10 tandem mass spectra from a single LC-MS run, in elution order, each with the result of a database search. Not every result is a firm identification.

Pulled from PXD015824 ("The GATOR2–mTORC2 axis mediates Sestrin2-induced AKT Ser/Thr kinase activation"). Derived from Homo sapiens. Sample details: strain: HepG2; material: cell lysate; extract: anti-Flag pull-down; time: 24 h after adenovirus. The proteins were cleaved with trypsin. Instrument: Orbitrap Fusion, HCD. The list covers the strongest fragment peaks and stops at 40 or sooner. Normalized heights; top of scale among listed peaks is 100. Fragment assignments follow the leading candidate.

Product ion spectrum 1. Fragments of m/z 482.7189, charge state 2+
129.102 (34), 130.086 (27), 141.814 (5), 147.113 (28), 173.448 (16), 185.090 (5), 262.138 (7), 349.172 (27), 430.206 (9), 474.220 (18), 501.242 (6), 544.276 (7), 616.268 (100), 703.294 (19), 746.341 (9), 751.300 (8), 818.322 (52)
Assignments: y1 +K 147.113, y2 +D 262.138, y3 +S 349.172, y7 751.300, b4 430.206, b5 +A 501.242, b6 +D 616.268, b7 +S 703.294, b8 +D 818.322, y1-H2O 129.102, y1-NH3 130.086
Possible peptides:
1) GRSEADSDK [0.99]
Formula: C36H61N13O18; Cleavages seen: 6 of 8; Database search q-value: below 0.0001; Organism: Homo sapiens

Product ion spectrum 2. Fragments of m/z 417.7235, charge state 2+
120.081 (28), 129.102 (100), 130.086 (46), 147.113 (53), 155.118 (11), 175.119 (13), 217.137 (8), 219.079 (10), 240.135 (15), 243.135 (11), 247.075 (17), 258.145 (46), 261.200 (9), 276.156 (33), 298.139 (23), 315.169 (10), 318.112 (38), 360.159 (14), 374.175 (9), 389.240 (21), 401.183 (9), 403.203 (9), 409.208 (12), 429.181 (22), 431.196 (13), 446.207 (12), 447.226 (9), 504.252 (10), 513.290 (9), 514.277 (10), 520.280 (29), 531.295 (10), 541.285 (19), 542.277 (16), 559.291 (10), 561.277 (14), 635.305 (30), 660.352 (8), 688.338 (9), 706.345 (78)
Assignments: y1 +K 147.113, y2 +E 276.156, y3 +L 389.240, y4 +M 520.280, y5 +D 635.305, y6 +A 706.345, b3 +KAD 315.169, b4 +M 446.207, b5 +L 559.291, b6 +E 688.338, y1-H2O 129.102, y1-NH3 130.086, y2-H2O 258.145, b3-NH3 298.139, b4-NH3 429.181, b5-H2O 541.285, a5 531.295, prec-NH3++ 409.208, internal DM-CO 219.079, internal LE 243.135, internal DM 247.075, internal ADM 318.112, internal DML 360.159, internal MLE 374.175, internal ADML 431.196
Possible peptides:
1) KADMLEK [0.99]
Formula: C35H63N9O12S; Cleavages seen: 6 of 6; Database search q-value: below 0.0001; Organism: Homo sapiens

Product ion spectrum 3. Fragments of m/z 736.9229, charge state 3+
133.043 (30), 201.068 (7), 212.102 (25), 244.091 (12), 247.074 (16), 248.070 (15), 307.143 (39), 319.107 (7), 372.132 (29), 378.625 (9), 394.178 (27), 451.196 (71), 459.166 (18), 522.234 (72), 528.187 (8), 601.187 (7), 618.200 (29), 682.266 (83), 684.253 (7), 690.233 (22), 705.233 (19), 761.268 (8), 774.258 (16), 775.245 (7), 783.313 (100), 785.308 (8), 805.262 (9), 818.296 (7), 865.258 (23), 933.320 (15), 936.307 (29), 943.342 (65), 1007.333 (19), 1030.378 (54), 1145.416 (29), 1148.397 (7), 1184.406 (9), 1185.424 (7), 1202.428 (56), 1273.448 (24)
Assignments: y2 +C(cam)K 307.143, y3 +S 394.178, y4 +G 451.196, y5 +A 522.234, y6 +C(cam) 682.266, y7 +T 783.313, y8 +C(cam) 943.342, y9 +S 1030.378, y10 +D 1145.416, y11 +G 1202.428, y12 +A 1273.448, y17++ 933.320, b2 +MD 247.074, b5 +PNC(cam) 618.200, b6 +S 705.233, b7 +C(cam) 865.258, b8 +A 936.307, b9 +A 1007.333, y11-H2O 1184.406, internal PN 212.102, internal AGD 244.091, internal C(cam)S 248.070, internal SC(cam)A 319.107, internal PNC(cam) 372.132, internal PNC(cam)S 459.166, internal PNC(cam)SC(cam)A 690.233, immonium C(cam) 133.043
Possible peptides:
1) MDPNC(cam)SC(cam)AAGDSC(cam)TC(cam)AGSC(cam)K [0.99]
Formula: C79H129N27O35S6; Cleavages seen: 16 of 19; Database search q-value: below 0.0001; Organism: Homo sapiens

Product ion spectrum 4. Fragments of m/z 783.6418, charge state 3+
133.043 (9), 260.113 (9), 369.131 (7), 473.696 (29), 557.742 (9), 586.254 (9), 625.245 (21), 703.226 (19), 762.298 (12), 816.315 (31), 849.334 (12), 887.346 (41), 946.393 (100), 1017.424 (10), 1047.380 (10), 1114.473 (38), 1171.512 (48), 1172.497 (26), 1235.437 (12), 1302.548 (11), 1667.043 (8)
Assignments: y5 625.245, y6 +H 762.298, y7 +S 849.334, y8 +P 946.393, y8++ 473.696, y9 +A 1017.424, y10 +P 1114.473, y10++ 557.742, y11 +G 1171.512, y11++ 586.254, y12 +M 1302.548, b3 +AC(cam)H 369.131, b6 +SSC(cam) 703.226, b7 +L 816.315, b8 +A 887.346, b9 +C(cam) 1047.380, b11 +MG 1235.437, immonium C(cam) 133.043
Possible peptides:
1) AC(cam)HSSC(cam)LAC(cam)MGPAPSHC(cam)TGC(cam)K [0.99]
Formula: C90H145N31O31S6; Cleavages seen: 12 of 20; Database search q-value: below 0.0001; Organism: Homo sapiens

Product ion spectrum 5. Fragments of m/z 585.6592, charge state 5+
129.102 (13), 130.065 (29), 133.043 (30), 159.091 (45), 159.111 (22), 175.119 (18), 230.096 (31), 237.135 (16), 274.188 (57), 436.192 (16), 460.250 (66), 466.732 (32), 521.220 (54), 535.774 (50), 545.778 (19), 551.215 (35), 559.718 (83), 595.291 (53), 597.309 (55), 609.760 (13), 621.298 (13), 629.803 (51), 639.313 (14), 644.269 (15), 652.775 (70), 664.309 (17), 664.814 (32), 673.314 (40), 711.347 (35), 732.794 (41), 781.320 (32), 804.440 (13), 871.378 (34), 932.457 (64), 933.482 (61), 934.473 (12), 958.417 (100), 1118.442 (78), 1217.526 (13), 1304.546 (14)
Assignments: y1 +R 175.119, y2 +V 274.188, y4 +GE 460.250, y5 +H 597.309, y6 +N 711.347, y7 +C(cam) 871.378, y7++ 436.192, y8 +S 958.417, y9 +C(cam) 1118.442, y9++ 559.718, y10 +V 1217.526, y11 +S 1304.546, y11++ 652.775, y12++ +C(cam) 732.794, y13++ +P 781.320, y13+++ 521.220, b8 932.457, b8++ 466.732, b10++ +WA 595.291, y9-NH3++ 551.215, y11-NH3++ 644.269, b11-H2O++ 629.803, b12-H2O++ 673.314, immonium C(cam) 133.043, immonium W 159.091
Possible peptides:
1) KIHEHGTEWASSPC(cam)SVC(cam)SC(cam)NHGEVR [0.99]
Formula: C119H182N40O41S3; Cleavages seen: 14 of 24; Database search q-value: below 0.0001; Organism: Homo sapiens

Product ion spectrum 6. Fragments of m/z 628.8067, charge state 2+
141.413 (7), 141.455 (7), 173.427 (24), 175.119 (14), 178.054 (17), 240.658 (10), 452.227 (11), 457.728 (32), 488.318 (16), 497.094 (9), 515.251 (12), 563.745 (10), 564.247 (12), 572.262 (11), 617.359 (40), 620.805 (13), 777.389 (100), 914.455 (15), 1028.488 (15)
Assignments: y1 +R 175.119, y4 +LLS 488.318, y5 +E 617.359, y6 +C(cam) 777.389, y7 +H 914.455, y7++ 457.728, y8 +N 1028.488, y9++ +D 572.262, y9-NH3++ 563.745, y9-NH3++ isotope 564.247
Possible peptides:
1) LDNHC(cam)ELLSR [0.99]
Formula: C51H85N17O18S; Cleavages seen: 7 of 9; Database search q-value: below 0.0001; Organism: Homo sapiens

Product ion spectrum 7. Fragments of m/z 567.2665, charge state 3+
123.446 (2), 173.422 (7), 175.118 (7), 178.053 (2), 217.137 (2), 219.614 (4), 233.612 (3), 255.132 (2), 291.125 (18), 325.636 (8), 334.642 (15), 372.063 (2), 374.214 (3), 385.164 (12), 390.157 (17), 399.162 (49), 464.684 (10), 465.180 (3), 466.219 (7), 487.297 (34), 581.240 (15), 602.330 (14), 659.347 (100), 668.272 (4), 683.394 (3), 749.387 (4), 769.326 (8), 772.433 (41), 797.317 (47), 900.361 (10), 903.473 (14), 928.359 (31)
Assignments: y1 +R 175.118, y3 +QA 374.214, y4 +L 487.297, y5 +D 602.330, y6 +G 659.347, y7 +I 772.433, y8 +M 903.473, b4 466.219, b4++ 233.612, b5 +D 581.240, b5++ 291.125, b6 +S 668.272, b6++ 334.642, b7 +E 797.317, b7++ 399.162, b8 +M 928.359, b8++ 464.684, b6-H2O++ 325.636, b7-H2O++ 390.157, a7 769.326, a8 900.361
Possible peptides:
1) DRGHDSEMIGDLQAR [0.99]
Formula: C67H110N24O26S; Cleavages seen: 10 of 14; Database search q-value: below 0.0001; Organism: Homo sapiens

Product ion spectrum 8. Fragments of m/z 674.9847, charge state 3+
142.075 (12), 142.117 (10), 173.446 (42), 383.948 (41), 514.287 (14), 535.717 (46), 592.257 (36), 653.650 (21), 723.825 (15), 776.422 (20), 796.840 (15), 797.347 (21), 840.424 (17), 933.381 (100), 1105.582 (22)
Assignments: y7 840.424, b9++ 535.717, b10++ +L 592.257, b13++ +YVM(ox) 796.840, y7-CH4SO 776.422, prec-CH4SO+++ 653.650, b13++ isotope 797.347
Possible peptides:
1) DRSDC(cam)LGEHLYVM(ox)VNAK [0.90]
Formula: C84H135N25O29S2; Cleavages seen: 3 of 16; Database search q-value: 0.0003; Organism: Homo sapiens

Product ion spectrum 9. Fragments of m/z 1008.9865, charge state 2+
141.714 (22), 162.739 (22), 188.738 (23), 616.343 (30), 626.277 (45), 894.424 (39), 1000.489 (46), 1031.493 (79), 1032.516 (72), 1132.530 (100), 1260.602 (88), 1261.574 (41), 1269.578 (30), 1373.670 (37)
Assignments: y5 616.343, y7 +YD 894.424, y8 +H 1031.493, y9 +T 1132.530, y10 +Q 1260.602, y11 +L 1373.670, b6-H2O 626.277, b11-NH3 1269.578, prec-NH3++ 1000.489
Possible peptides:
1) EQSLDALQTHYDELQAR [0.90]
Formula: C85H133N25O32; Cleavages seen: 6 of 16; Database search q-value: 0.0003; Organism: Homo sapiens

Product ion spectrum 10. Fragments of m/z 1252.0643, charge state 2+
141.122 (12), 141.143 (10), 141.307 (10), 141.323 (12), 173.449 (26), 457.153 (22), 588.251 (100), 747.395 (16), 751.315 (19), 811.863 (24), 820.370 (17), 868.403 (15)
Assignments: y5 588.251, y6 +Y 751.315, b6 747.395, b14++ 820.370, b14-NH3++ 811.863, b15-NH3++ 868.403, internal PEDD 457.153
Possible peptides:
1) QVRPEHPAETEYDSLYPEDDL [0.60]